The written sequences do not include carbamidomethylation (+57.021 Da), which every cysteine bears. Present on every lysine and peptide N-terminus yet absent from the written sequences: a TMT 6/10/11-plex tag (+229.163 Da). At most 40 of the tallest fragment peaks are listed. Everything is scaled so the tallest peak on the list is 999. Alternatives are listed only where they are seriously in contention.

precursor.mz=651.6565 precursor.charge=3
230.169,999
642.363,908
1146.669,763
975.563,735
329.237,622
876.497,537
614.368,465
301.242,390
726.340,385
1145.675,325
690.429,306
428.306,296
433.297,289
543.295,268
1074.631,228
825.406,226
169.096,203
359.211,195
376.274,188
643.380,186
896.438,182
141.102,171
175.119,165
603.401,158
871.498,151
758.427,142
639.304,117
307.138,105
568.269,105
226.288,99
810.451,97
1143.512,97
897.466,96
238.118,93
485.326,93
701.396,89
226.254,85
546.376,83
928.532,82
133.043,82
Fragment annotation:
ion	m/z
y1 +R	175.119
y4 +TYE	568.269
y5 +A	639.304
y6 +S	726.340
y7 +V	825.406
y8 +A	896.438
y10 +SC	1143.512
b1 +E	359.211
b3 +PS	543.295
b4 +V	642.363
b6 +PA	810.451
a4	614.368
imm(C(cam))	133.043
tag ion	230.169
Peptide: EPSVPASCAVSATYER
Chance of being right: 99%
Chemical formula: C80[13C]4H134N21[15N]O29S | Monoisotopic mass: 1951.9512 Da | Precursor mass error: -1.8 ppm | Share of listed intensity explained: 40% | Cleavages seen: 10 of 15 | Taxon: Homo sapiens | Observed mass: 1951.948 Da | Stretches of unproven order: P2-S3, P5-A6, S7-C8, T13-E15

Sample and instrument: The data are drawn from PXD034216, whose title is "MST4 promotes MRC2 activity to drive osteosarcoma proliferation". Sample species: Homo sapiens. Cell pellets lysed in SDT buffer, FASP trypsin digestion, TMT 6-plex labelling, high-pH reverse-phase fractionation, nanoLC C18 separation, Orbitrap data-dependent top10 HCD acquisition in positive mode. Digestion enzyme: trypsin. These are HCD spectra acquired on Orbitrap Fusion.